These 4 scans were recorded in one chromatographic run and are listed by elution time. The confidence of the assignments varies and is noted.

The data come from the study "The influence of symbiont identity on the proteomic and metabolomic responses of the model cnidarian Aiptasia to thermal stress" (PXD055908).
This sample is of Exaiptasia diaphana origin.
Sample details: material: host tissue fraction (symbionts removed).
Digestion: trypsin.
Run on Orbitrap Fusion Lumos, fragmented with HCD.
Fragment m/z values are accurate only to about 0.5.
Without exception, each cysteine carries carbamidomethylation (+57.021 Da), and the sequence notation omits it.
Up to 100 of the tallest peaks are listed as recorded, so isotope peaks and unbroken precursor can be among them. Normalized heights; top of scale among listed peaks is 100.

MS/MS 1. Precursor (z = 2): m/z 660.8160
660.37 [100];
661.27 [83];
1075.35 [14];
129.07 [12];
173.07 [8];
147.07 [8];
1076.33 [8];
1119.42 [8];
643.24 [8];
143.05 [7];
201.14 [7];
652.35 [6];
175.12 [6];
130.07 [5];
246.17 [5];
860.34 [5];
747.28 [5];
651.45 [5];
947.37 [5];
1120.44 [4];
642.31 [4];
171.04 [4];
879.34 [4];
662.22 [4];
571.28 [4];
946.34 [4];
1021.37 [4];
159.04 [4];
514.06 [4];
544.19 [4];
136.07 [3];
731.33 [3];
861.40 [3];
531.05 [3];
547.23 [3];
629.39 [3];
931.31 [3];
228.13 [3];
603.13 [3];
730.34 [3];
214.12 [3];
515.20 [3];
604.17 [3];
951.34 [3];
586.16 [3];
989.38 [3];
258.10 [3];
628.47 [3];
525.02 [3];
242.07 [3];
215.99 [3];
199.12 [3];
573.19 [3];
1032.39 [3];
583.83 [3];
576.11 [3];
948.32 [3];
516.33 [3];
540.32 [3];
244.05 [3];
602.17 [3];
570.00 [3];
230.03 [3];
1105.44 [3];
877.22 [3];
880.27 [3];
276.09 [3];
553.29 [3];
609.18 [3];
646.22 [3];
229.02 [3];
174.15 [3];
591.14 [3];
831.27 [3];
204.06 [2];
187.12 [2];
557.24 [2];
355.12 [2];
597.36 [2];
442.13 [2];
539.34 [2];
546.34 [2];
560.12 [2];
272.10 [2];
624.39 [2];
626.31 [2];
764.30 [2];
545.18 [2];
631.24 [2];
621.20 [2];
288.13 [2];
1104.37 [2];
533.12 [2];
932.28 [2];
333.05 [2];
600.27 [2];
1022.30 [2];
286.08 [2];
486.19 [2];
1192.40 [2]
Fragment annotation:
y1	175.12
b2	230.03
y10++	546.34
b5-NH3	573.19
y6	602.17
precursor-H2O++	651.45
y7	731.33
y8	860.34
y8 13C	861.40
b8	877.22
y11	1192.40
Sequence: QTACEESAIGVR 70%

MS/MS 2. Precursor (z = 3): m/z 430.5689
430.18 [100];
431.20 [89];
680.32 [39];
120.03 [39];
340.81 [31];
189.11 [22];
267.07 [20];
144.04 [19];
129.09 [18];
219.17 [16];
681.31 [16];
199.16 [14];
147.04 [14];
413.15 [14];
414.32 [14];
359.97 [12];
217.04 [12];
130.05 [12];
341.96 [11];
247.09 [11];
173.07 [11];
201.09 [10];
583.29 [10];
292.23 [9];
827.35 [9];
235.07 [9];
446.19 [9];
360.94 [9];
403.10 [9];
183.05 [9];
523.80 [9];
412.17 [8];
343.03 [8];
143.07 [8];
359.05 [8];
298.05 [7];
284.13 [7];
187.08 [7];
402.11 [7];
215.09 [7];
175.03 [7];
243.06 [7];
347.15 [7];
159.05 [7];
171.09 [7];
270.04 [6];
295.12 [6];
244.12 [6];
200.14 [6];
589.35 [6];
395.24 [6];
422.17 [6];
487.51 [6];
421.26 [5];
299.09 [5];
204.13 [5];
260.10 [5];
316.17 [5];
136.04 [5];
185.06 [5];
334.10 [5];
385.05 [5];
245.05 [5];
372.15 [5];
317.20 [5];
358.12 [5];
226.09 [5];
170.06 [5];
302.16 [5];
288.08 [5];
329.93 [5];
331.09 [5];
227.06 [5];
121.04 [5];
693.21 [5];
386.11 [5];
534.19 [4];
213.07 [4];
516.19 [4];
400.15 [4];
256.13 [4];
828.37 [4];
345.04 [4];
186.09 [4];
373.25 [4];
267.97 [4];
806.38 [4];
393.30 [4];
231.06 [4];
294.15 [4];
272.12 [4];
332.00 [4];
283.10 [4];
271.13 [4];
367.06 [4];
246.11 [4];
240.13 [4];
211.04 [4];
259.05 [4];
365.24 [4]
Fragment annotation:
imm. F	120.03
y1-H2O	129.09
y1	147.04
a2	189.11
b2	217.04
y2	260.10
a3	288.08
y5++	292.23
b3-H2O	298.05
b3	316.17
y6++	340.81
y3	347.15
y4	446.19
y5	583.29
y6	680.32
y6 13C	681.31
y7	827.35
y7 13C	828.37
Sequence: DTVFFPHVSIK 99%
Mods: none; Precursor error: +2.6 ppm; Intensity explained: 27%; Cleavages seen: 9 of 10; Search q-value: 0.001

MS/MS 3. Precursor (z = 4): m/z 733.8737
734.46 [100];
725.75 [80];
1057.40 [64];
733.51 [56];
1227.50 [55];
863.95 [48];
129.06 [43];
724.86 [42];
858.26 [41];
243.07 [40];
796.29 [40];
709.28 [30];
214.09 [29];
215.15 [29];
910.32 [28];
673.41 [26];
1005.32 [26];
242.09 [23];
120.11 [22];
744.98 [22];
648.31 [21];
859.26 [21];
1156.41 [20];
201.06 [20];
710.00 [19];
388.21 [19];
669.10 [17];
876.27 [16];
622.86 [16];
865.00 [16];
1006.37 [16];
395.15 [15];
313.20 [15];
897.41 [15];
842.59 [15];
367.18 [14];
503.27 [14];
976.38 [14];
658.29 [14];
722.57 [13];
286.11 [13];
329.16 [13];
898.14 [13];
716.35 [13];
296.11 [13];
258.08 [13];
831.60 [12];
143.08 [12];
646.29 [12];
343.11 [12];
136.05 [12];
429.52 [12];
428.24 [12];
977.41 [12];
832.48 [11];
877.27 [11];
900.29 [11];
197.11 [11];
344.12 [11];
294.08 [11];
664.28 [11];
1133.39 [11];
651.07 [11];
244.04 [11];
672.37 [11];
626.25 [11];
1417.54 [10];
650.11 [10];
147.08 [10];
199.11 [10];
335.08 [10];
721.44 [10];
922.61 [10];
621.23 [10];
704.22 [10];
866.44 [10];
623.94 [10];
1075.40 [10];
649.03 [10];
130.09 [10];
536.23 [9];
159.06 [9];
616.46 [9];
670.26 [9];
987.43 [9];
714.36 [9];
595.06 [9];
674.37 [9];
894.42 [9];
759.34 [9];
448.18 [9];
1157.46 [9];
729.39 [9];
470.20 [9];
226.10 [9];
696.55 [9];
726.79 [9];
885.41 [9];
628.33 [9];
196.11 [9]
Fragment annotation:
imm. F	120.11
y1-H2O	129.06
imm. Y	136.05
y1	147.08
b2	243.07
y4	388.21
y6	646.29
y12++	673.41
b19+++	724.86
y22+++	831.60
y8	858.26
y8 13C	859.26
y23+++	863.95
b16++	900.29
b24+++	910.32
y9	1005.32
y9 13C	1006.37
y10	1133.39
Sequence: IETPTDLSM[+15.9949]YHGILVIKFPDEEPSGK 99%
Mods: oxidation on M9; Precursor error: +2.8 ppm; Intensity explained: 24%; Cleavages seen: 12 of 25; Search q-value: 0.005; Source protein: Aminotransferase class V domain-containing protein (A0A913Y9N0)

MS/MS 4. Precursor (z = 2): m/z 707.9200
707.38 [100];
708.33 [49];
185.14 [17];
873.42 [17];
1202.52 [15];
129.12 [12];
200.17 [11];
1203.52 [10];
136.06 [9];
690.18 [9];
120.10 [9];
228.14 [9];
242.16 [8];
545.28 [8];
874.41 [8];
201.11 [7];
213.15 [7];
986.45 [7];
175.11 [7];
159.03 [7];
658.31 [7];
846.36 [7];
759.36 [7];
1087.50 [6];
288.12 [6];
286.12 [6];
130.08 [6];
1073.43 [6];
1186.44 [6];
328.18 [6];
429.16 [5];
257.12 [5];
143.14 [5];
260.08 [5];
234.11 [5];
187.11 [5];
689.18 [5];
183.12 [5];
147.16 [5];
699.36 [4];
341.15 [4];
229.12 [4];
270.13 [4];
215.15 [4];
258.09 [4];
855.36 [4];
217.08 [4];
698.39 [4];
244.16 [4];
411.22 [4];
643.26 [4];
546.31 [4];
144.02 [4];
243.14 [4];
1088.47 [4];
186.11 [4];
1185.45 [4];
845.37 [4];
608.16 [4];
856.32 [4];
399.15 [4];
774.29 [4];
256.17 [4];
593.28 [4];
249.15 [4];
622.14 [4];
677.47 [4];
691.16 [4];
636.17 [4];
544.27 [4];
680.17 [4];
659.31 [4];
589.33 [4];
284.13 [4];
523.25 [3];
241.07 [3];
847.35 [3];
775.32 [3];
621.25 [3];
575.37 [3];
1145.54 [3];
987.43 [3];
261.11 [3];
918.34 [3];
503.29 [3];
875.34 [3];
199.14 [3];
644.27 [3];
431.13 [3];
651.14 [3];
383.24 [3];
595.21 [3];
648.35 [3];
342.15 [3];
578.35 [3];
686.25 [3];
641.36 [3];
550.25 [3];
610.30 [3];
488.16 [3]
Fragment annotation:
y1	175.11
a2	185.14
b2	213.15
y2-H2O	270.13
y2	288.12
b3	328.18
b4-H2O	411.22
b4	429.16
y4	488.16
y10++	544.27
y5	545.28
y5 13C	546.31
y6	658.31
y6 13C	659.31
y7	759.36
y8-H2O	855.36
y8	873.42
y8 13C	874.41
y9	986.45
y9 13C	987.43
y10	1087.50
y10 13C	1088.47
y11	1202.52
y11 13C	1203.52
Sequence: IVDTLNTLGSILR 99%
Mods: none; Precursor error: +4.5 ppm; Intensity explained: 25%; Cleavages seen: 10 of 12; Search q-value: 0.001; Source protein: Kinesin light chain (A0A913X5E2)